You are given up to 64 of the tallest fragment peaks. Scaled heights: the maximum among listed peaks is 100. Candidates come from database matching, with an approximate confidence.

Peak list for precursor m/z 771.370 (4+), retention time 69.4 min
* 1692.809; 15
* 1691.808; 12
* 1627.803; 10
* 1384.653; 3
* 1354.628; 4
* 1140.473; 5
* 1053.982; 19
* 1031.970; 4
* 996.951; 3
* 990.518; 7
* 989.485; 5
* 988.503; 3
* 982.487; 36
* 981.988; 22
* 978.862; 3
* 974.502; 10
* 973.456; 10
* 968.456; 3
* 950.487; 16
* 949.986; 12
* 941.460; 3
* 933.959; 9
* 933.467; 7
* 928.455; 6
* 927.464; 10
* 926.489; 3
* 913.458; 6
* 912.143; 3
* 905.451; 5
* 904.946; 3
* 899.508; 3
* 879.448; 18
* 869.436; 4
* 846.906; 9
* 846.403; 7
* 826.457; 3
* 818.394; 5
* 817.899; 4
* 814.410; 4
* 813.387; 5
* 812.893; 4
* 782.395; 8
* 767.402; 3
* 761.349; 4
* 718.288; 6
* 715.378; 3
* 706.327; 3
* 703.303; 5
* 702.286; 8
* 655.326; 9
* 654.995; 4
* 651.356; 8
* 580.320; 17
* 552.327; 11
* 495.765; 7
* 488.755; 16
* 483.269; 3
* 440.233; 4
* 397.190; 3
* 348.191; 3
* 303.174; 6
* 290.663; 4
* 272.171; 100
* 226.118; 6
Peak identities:
272.171: y2
290.663: y5++
397.190: internal-PPMA
440.233: y8++
483.269: y4
488.755: y9++
580.320: y5
651.356: y6
761.349: b12++
782.395: y7
817.899: b13++
818.394: b13++ iso1
879.448: y8
968.456: b15++
996.951: b16++
1031.970: y18-NH3++
1053.982: b17++
1384.653: b11
Peptide: FDANRHVYYFAHLWDGNPPMAPPNPR 0.90
Explained intensity: 40%
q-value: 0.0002
Protein: Interferon-induced very large GTPase 1 (Gvin1, Q80SU7)
Position in protein: 1666-1691
Organism: Mus musculus
Neutral mass: 3081.451 Da
Order not shown by the fragments: F1-A11, W14-D15, P23-N24, P25-R26

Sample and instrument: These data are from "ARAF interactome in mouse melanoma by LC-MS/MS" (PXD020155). organism=Mus musculus. Experimental condition: strain: NRAS-mutated mouse melanoma cells; material: cultured melanoma cells; medium: HAM F-12 with 10% fetal bovine serum; extract: anti-ARAF immunoprecipitation, on-bead tryptic digest. The protein sample was treated with trypsin for digestion. MS instrument: Q Exactive HF-X | fragmentation: HCD.